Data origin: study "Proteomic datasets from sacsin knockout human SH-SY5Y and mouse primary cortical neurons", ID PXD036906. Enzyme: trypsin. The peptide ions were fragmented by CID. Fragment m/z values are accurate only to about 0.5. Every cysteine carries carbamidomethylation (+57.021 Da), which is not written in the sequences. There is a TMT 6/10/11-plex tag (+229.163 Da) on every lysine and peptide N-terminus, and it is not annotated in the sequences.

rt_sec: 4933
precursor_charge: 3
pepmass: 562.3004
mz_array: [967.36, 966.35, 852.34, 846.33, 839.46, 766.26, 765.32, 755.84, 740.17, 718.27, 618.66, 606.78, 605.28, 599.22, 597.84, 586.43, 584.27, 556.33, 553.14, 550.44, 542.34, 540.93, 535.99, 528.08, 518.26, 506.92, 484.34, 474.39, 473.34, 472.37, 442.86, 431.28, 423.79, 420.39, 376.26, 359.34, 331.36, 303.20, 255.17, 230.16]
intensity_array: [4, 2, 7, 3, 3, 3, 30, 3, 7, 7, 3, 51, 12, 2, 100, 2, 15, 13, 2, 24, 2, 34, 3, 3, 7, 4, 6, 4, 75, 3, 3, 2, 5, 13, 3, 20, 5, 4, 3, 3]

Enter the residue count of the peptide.
Peptide length = 12 residues.

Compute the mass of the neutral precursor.
Evaluating 3 × (m/z − 1.00728) gives 1683.879 Da.

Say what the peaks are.
y2 +QR 303.20; y3 +Q 431.28; y4 +S 518.26; y5 +S 605.28; y6 +L 718.27; y7 +Q 846.33; y7++ 423.79; y8++ +V 473.34; b5 839.46; b5++ 420.39; b6 +Q 967.36; b6++ 484.34; b7++ +L 540.93; b8++ +S 584.27; b11++ +SQQ 755.84; precursor-H2O+++ 556.33

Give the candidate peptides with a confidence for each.
YFEAVQLSSQQR
Confidence: very high
Runners-up: none in contention

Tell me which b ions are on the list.
b5, b6, b7, b8 and b11.

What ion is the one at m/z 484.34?
The ion at m/z 484.34 is b6++, corresponding to the first 6 residues (YFEAVQ), charge 2+.

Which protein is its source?
E3 ubiquitin-protein ligase UBR1 (Ubr1, O70481), residues 1174 to 1185.